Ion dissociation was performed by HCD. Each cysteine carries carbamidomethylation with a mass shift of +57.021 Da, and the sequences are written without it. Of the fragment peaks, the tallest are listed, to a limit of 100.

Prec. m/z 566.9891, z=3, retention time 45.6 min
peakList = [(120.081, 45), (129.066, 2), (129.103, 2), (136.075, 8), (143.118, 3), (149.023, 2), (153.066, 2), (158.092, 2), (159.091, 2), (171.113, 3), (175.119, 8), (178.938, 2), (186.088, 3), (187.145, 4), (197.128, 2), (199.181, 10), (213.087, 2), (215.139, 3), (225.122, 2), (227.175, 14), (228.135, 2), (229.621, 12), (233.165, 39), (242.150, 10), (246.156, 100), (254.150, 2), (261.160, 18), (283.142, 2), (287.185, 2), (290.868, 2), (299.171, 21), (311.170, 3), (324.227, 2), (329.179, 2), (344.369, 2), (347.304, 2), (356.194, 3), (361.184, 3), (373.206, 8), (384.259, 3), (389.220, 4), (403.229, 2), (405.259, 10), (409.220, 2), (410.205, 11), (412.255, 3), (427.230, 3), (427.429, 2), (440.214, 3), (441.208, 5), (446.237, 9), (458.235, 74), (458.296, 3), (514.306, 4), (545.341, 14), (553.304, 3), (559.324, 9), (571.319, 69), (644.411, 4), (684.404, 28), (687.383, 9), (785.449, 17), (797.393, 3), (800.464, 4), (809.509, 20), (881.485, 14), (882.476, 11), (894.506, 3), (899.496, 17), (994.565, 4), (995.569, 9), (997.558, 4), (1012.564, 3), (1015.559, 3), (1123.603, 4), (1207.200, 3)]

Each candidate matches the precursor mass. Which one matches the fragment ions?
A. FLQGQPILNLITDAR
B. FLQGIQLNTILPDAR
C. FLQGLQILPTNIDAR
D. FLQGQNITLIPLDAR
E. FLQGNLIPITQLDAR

B, sequence FLQGIQLNTILPDAR. Ion types: b and y; matched: 6 for A, 17 for B, 11 for C, 9 for D and 6 for E.

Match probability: 99%
Ions assigned: imm(F) = 120.081 | int GI-CO = 143.118 | y(1)-NH3 = 158.092 | int GI = 171.113 | y(1) = 175.119 | int QG = 186.088 | int TI-CO = 187.145 | int TI-H2O = 197.128 | int IL-CO = 199.181 | int PD = 213.087 | int TI = 215.139 | int IL = 227.175 | int LN = 228.135 | y(4) 2+ = 229.621 | a(2) = 233.165 | int LQ = 242.150 | y(2) = 246.156 | b(2) = 261.160 | int LQG = 299.171 | int LNT-H2O = 311.170 | int ILP = 324.227 | int LNT = 329.179 | int QLN = 356.194 | y(3) = 361.184 | b(3) = 389.220 | int LQGI = 412.255 | int QGIQ = 427.230 | y(4)-NH3 = 441.208 | b(4) = 446.237 | y(4) = 458.235 | y(5)-H2O = 553.304 | b(5) = 559.324 | y(5) = 571.319 | y(6) = 684.404 | b(6) = 687.383 | y(7) = 785.449 | b(7) = 800.464 | y(8)-H2O = 881.485 | y(8)-NH3 = 882.476 | y(8) = 899.496 | y(9)-H2O = 994.565 | b(9)-H2O = 997.558 | y(9) = 1012.564 | b(9) = 1015.559 | y(10)-NH3 = 1123.603